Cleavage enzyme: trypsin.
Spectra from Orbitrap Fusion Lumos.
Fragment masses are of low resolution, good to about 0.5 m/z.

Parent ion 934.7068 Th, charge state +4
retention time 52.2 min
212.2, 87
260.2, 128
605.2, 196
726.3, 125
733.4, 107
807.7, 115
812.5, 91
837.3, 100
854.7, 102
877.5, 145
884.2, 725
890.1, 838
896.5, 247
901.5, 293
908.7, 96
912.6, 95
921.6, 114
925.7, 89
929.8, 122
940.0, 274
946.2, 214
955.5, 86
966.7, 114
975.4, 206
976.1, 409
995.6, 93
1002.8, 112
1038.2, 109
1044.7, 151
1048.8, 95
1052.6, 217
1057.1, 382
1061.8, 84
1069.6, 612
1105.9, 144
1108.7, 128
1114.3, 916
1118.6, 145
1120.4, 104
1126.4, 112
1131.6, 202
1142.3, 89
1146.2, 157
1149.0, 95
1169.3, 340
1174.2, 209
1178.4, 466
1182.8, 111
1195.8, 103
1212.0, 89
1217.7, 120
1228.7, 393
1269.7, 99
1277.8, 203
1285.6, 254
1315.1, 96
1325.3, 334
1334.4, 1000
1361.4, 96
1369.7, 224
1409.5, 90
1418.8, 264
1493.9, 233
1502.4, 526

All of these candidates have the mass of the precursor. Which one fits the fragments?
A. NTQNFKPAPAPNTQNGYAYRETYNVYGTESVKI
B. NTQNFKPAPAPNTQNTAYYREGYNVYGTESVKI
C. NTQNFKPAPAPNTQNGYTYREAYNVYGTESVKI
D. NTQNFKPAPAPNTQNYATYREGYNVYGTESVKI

Answer: D

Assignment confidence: very strong
Peak assignments:
y23++ 1334.4
y19++ 1114.3
y23+++ 890.1
b10 1069.6
y27++ or b26++ 1502.4
y20++ 1178.4
y21++ 1228.7
y18++ 1057.1
y20-H2O++ 1169.3
y23-H2O++ 1325.3
b8 901.5
y16++ 940.0
y22++ 1285.6
y8 896.5
y24++ 1369.7
b10-NH3 or b19-H2O++ 1052.6
y25+++ 946.2
y17++ 975.4
b5 605.2
y28+++ 1044.7
y2 260.2
b17++ 929.8
y17-H2O++ 966.7
y7 or b6 733.4
y9 995.6
b15++ or b7-H2O 812.5
b19++ 1061.8